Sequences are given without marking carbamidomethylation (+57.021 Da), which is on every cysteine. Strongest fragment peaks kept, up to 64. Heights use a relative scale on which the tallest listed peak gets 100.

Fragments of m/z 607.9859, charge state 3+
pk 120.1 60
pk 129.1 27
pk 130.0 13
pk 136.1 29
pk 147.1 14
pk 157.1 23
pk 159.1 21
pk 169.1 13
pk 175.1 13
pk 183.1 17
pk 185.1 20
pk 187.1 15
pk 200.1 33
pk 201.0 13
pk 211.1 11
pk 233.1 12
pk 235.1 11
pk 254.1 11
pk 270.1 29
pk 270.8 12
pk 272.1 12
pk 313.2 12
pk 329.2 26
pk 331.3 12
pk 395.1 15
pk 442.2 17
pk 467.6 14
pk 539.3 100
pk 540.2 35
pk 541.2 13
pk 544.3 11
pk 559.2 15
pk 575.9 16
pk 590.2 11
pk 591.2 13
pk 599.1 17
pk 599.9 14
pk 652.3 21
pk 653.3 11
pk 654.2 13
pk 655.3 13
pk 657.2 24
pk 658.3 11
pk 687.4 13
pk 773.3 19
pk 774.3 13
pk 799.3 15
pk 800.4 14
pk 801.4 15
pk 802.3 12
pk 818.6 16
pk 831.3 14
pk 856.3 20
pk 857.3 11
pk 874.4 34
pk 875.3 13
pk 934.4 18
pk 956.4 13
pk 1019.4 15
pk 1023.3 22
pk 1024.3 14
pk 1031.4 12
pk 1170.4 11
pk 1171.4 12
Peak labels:
ion	m/z
y_1 +R	175.1
y_2 +P	272.1
y_3 +G	329.2
y_4 +L	442.2
y_5 +P	539.3
y_5²⁺	270.1
y_6 +L	652.3
y_7 +F	799.3
y_14²⁺	818.6
b_2 +VS	187.1
b_5 +DEK	559.2
b_7 +VD	773.3
y_1-H2O	157.1
y_2-H2O	254.1
a_2	159.1
immonium F	120.1
immonium Y	136.1
y_5 13C	540.2
y_6 13C	653.3
Best hit: VSDEKVDSYFLPLGPR
Reliability: confident, 99%
Close rivals: none in contention
Formula: C83H128N20O26
Share of listed intensity explained: 42%
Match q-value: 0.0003
Protein: 3-hydroxyisobutyryl-CoA hydrolase, mitochondrial (A0A913YCX3)
Location: 319-334
Precursor neutral mass: 1820.936 Da
Residues whose order the peaks leave open: V1-S2, D3-K5, V6-D7, S8-Y9

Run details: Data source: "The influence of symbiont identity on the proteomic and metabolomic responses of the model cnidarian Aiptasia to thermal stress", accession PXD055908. Sample: Exaiptasia diaphana. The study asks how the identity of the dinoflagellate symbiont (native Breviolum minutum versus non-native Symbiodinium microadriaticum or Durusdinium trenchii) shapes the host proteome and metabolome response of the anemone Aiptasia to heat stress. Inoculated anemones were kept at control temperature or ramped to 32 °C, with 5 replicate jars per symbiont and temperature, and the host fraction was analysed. The sample: material: host tissue fraction (symbionts removed). Cleaved with trypsin. Measured on Orbitrap Fusion Lumos (HCD). Fragment masses are of low resolution, good to about 0.5 m/z.